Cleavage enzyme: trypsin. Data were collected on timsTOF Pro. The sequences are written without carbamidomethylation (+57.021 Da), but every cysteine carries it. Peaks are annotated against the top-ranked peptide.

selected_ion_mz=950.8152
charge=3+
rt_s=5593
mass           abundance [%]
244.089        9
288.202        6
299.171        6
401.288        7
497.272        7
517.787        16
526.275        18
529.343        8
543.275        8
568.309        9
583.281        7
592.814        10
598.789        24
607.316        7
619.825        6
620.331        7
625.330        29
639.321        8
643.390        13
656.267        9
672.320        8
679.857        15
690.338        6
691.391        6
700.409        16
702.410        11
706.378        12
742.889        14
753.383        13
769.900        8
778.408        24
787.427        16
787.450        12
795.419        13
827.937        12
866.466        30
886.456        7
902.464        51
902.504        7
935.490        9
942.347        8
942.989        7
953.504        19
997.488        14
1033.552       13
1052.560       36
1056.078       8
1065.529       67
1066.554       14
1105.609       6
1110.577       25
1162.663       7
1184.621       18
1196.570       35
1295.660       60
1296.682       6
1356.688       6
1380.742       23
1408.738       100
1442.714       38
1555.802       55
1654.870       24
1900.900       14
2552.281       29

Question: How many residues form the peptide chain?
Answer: Its length is 25 residues.

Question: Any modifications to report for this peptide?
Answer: No, there is none to report.

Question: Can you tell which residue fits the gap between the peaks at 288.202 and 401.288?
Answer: The separation is 113.086, consistent with leucine or isoleucine (L/I) at residue mass 113.084.

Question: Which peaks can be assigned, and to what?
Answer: 288.202 y2 +IR | 401.288 y3 +L | 529.343 y4 +Q | 643.390 y5 +N | 700.409 y6 +G | 787.450 y7 +S | 902.464 y8 +D | 1065.529 y9 +Y | 1196.570 y10 +M | 598.789 y10^2+ | 1442.714 y12 +FV | 778.408 y13^2+ +I | 2552.281 y22 | 299.171 b3 +AVQ | 497.272 b5 +PT | 625.330 b6 +Q | 753.383 b7 +Q | 866.466 b8 +L | 953.504 b9 +S | 1052.560 b10 +V | 1295.660 b12 +DQ | 1408.738 b13 +I | 1555.802 b14 +F | 1654.870 b15 +V | 639.321 y11-H2O^2+ | 607.316 b6-H2O | 935.490 b9-H2O | 1380.742 a13 | 568.309 internal-PTQQL

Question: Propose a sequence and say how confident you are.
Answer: AVQPTQQLSVDQIFVMYDSGNQLIR
Probability correct: 0.99

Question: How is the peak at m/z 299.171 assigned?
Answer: The signal at m/z 299.171 corresponds to b3, namely the first 3 residues (AVQ), charge 1+.

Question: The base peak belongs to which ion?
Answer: mz=1408.738; ion=b13; description=the first 13 residues (AVQPTQQLSVDQI), charge 1+